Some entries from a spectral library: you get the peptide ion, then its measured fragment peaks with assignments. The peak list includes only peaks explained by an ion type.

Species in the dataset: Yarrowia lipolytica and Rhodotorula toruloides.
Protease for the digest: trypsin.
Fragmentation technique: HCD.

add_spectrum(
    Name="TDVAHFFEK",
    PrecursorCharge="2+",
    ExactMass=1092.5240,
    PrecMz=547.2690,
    peak_list={992.480: (213, "y8"), 947.424: (331, "b8"), 877.456: (648, "y7"), 818.382: (150, "b7"), 778.387: (999, "y6"), 707.351: (664, "y5"), 671.316: (175, "b6"), 570.292: (417, "y4"), 561.244: (69, "internal HFFE"), 538.268: (456, "precursor-H2O 2+"), 524.247: (171, "b5"), 496.746: (356, "y8 2+"), 496.254: (109, "a5"), 439.232: (802, "y7 2+"), 423.223: (194, "y3"), 389.698: (168, "y6 2+"), 387.189: (67, "b4"), 356.172: (92, "internal AHF"), 354.179: (161, "y5 2+"), 316.151: (347, "b3"), 308.171: (71, "internal VAH"), 285.134: (65, "internal HF"), 276.155: (113, "y2"), 258.145: (104, "y2-H2O"), 217.082: (642, "b2"), 189.087: (238, "a2"), 147.112: (358, "y1"), 130.086: (161, "y1-NH3"), 129.102: (191, "y1-H2O"), 120.081: (97, "imm. F"), 110.071: (119, "imm. H")}
)
Chance of being right: 0.99

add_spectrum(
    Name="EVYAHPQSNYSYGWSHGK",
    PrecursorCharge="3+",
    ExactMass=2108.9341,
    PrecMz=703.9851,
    peak_list={1510.657: (168, "y13"), 1285.552: (67, "y11"), 1258.547: (170, "b11-H2O"), 1189.521: (63, "b10"), 1171.515: (100, "b10-H2O"), 1084.477: (176, "y9"), 1026.463: (230, "b9"), 1008.449: (416, "b9-H2O"), 941.418: (719, "y16 2+"), 932.414: (70, "y16-H2O 2+"), 921.420: (633, "y8"), 894.413: (95, "b8-H2O"), 859.882: (77, "y15 2+"), 834.388: (543, "y7"), 824.370: (206, "y14 2+"), 815.359: (115, "y14-H2O 2+"), 807.377: (172, "b7-H2O"), 755.839: (379, "y13 2+"), 747.327: (74, "y13-NH3 2+"), 746.832: (63, "y13-H2O 2+"), 697.983: (291, "precursor-H2O 3+"), 671.325: (783, "y6"), 630.274: (73, "b11-NH3 2+"), 629.780: (69, "b11-H2O 2+"), 614.305: (188, "y5"), 600.277: (110, "b5"), 586.261: (113, "b10-H2O 2+"), 582.266: (130, "b5-H2O"), 572.284: (55, "a5"), 542.746: (65, "y9 2+"), 461.213: (58, "y8 2+"), 428.225: (183, "y4"), 417.699: (222, "y7 2+"), 374.169: (78, "b3-H2O"), 372.166: (149, "internal YAH"), 341.193: (163, "y3"), 336.167: (79, "y6 2+"), 229.117: (132, "b2"), 226.118: (47, "internal PQ"), 211.108: (93, "b2-H2O"), 204.134: (104, "y2"), 201.122: (568, "a2"), 136.075: (999, "imm. Y"), 129.101: (52, "y1-H2O"), 110.070: (245, "imm. H")}
)
Chance of being right: 0.99